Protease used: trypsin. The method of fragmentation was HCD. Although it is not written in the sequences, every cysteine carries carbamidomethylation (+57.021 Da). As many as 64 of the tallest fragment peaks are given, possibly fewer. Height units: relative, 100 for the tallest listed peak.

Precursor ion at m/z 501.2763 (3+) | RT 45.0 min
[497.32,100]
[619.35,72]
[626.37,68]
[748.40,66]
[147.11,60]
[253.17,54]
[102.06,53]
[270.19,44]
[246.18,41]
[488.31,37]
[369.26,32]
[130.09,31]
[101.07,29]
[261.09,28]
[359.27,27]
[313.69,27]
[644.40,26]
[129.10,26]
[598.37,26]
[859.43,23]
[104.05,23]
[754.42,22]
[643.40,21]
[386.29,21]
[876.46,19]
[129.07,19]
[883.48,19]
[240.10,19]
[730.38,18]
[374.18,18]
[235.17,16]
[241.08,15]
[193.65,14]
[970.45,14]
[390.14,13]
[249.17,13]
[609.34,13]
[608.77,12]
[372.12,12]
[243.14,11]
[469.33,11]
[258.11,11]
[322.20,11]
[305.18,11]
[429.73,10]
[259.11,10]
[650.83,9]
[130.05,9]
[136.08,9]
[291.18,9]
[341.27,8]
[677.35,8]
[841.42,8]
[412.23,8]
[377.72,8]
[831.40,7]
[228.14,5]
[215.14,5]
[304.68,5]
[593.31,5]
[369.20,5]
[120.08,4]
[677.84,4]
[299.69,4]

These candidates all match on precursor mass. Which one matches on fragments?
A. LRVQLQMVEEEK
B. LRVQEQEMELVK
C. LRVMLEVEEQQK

(B)
Count of matched b and y ions: 5 for A, 16 for B and 3 for C.

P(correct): 99%
What each peak is: 497.32 is b4 | 619.35 is y5 | 626.37 is b5 | 748.40 is y6 | 147.11 is y1 | 253.17 is b2-NH3 | 102.06 is immonium E | 270.19 is b2 | 246.18 is y2 | 488.31 is y4 | 369.26 is b3 | 130.09 is y1-NH3 | 101.07 is immonium Q | 261.09 is internal-EM | 359.27 is y3 | 313.69 is b5++ | 129.10 is y1-H2O | 859.43 is y7-NH3 | 104.05 is immonium M | 754.42 is b6 | 876.46 is y7 | 883.48 is b7 | 240.10 is internal-QE-H2O | 730.38 is y6-H2O | 374.18 is internal-MEL | 390.14 is internal-EME | 249.17 is b4++ | 609.34 is b5-NH3 | 372.12 is internal-EME-H2O | 243.14 is internal-EL | 469.33 is a4 | 258.11 is internal-QE | 305.18 is b5-NH3++ | 429.73 is y7-H2O++ | 341.27 is a3 | 377.72 is b6++ | 228.14 is internal-VQ | 215.14 is internal-EL-CO | 304.68 is b5-H2O++ | 369.20 is b6-NH3++